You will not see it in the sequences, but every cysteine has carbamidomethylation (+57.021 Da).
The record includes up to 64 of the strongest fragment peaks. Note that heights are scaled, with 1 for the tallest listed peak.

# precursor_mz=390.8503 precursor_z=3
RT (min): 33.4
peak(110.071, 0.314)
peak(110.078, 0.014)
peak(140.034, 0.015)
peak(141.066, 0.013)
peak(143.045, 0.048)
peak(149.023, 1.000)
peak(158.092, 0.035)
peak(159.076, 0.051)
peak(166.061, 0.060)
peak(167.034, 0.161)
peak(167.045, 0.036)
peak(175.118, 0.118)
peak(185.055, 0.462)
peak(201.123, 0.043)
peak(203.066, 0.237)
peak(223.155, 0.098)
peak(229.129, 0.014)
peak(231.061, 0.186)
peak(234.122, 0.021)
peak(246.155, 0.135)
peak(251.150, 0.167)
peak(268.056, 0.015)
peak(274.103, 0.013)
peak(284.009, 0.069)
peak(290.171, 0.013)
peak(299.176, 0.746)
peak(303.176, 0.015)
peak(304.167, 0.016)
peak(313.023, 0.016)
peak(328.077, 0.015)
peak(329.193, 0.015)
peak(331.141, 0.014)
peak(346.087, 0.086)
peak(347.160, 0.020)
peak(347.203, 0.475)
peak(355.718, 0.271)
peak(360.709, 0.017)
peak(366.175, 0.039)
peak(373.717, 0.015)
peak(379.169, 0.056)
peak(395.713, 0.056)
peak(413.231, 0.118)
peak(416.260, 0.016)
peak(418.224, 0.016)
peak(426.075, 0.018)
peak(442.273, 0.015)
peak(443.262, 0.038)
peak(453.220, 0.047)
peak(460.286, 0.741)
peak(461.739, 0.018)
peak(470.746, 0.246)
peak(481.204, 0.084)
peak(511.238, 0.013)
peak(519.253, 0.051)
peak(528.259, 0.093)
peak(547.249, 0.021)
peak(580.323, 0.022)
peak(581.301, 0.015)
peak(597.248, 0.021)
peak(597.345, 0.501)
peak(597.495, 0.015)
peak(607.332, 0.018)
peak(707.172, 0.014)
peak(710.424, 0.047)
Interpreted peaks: 175.118: y1 | 246.155: y2 | 347.203: y3 | 460.286: y4 | 597.345: y5 | 299.176: y5++ | 710.424: y6 | 355.718: y6++ | 413.231: y7++ | 470.746: y8++ | 528.259: y9++ | 231.061: b2 | 346.087: b3 | 158.092: y1-NH3 | 229.129: y2-NH3 | 329.193: y3-H2O | 442.273: y4-H2O | 443.262: y4-NH3 | 580.323: y5-NH3 | 290.171: y5-H2O++ | 461.739: y8-H2O++ | 519.253: y9-H2O++ | 328.077: b3-H2O | 203.066: a2 | 223.155: int(IH-CO) | 251.150: int(IH) | 366.175: int(DIH) | 481.204: int(DDIH) | 110.071: imm H
Call: DDDDIHITAR
Confidence in the match: confident
Mods: none; Calculated mass: 1169.5313 Da; Matched intensity: 67%; Backbone bonds with an ion: 9 of 9; Source protein: Aspartate-rich protein 1 (DRICH1, Q6PGQ1); Position in protein: 202-211; Taxon: Homo sapiens; Order taken from the database: none

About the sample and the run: The sample was sourced from Homo sapiens. Acquired with HCD fragmentation.